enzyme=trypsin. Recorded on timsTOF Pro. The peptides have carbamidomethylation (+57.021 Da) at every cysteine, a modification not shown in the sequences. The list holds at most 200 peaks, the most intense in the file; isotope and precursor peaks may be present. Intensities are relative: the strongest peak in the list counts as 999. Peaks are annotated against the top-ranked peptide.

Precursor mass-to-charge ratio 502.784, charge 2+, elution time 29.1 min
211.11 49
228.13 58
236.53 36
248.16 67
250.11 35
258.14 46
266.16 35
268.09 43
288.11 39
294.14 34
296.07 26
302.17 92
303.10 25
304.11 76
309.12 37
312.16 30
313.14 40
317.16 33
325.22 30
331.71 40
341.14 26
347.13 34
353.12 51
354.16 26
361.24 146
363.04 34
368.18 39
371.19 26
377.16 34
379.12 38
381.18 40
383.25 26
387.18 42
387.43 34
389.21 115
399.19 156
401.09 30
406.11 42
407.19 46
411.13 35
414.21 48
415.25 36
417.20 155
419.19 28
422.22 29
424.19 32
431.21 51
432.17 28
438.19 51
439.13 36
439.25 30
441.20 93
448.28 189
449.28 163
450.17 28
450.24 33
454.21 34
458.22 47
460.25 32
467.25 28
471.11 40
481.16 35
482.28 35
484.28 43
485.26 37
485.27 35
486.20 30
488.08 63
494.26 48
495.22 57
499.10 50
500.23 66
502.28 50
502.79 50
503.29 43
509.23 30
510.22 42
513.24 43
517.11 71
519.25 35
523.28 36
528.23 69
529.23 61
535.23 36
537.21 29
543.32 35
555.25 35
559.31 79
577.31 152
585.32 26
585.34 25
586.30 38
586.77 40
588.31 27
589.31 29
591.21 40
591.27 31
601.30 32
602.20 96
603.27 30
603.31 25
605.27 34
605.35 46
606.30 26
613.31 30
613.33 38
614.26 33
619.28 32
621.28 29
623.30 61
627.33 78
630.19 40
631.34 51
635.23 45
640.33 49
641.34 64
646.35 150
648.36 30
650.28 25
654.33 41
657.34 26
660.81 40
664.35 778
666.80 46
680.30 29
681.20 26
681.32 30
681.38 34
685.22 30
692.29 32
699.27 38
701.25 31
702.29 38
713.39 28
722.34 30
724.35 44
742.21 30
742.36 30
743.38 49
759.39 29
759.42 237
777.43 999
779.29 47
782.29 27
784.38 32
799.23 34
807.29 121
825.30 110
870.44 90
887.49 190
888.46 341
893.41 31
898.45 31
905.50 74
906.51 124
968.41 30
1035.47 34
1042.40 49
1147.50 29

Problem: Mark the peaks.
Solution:
ion	m/z
y2 +TK	248.16
y3 +L	361.24
y4 +S	448.28
y5 +E	577.31
y6 +S	664.35
y7 +L	777.43
y8 +Q	905.50
b2 +VQ	228.13
y5-H2O	559.31
y6-H2O	646.35
y7-H2O	759.42
y8-H2O	887.49
y8-NH3	888.46
b2-NH3	211.11
int(SLT)	302.17
int(SES)	304.11
int(LSES)	417.20
int(ESLT)	431.21
int(QLSE)	458.22

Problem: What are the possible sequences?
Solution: VQLSESLTK
Probability correct: 99%
Other candidates: none in contention

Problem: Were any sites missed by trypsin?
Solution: Zero missed sites.